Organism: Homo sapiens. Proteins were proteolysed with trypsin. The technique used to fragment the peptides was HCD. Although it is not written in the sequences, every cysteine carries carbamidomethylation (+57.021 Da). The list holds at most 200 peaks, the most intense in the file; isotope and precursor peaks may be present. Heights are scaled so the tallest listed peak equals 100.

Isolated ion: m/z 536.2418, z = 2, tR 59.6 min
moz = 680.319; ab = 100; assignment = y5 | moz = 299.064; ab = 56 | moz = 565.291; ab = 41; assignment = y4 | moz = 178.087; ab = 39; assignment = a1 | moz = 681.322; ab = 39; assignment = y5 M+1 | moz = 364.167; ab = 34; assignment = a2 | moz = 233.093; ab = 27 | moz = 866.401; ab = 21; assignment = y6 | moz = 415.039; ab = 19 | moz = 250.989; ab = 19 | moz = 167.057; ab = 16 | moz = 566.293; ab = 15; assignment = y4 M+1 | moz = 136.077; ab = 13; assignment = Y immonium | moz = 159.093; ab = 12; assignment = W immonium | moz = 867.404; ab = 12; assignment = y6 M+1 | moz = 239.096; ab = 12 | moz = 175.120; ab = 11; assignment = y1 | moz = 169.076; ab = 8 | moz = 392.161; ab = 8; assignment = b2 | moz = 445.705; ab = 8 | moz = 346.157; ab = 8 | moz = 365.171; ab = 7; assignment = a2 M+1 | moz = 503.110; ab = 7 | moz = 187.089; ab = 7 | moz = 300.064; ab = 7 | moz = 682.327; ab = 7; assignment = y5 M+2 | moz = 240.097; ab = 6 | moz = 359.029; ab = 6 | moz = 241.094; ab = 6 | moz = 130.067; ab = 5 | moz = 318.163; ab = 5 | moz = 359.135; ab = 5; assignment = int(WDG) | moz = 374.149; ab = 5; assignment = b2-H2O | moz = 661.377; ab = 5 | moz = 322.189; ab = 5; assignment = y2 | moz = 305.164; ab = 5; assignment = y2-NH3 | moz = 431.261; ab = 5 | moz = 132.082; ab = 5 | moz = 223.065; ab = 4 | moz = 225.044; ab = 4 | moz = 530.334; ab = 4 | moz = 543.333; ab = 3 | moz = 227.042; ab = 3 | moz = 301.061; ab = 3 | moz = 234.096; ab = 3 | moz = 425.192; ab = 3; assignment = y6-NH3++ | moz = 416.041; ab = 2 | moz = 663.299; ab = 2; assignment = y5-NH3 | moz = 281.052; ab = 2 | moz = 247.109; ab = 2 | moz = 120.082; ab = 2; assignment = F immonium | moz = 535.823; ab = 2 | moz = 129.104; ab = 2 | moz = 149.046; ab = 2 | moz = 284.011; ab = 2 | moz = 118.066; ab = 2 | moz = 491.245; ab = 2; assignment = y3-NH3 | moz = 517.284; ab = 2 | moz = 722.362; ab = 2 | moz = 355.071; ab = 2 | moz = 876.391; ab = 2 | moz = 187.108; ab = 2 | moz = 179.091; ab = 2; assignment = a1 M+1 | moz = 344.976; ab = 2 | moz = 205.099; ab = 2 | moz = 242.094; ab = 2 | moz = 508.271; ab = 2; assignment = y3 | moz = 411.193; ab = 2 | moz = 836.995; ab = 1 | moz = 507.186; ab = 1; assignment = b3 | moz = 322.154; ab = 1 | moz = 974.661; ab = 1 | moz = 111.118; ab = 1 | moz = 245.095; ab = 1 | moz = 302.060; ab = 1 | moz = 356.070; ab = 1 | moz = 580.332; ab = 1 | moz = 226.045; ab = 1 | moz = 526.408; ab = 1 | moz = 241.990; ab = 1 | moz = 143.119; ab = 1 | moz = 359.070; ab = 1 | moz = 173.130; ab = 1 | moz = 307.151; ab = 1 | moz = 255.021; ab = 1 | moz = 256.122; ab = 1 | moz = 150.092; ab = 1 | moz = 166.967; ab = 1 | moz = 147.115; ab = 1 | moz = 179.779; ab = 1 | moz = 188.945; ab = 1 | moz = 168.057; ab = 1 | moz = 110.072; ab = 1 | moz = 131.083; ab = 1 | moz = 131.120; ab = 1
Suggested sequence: [+42.0106]-YWDGWFR [very high]
Chemical formula: C54H62N12O12; Calculated monoisotopic mass: 1070.4610 Da; Precursor mass error: +7.5 ppm; Matched intensity: 55%; Cleavages seen: 6 of 6; Order not fixed by the main ion series: none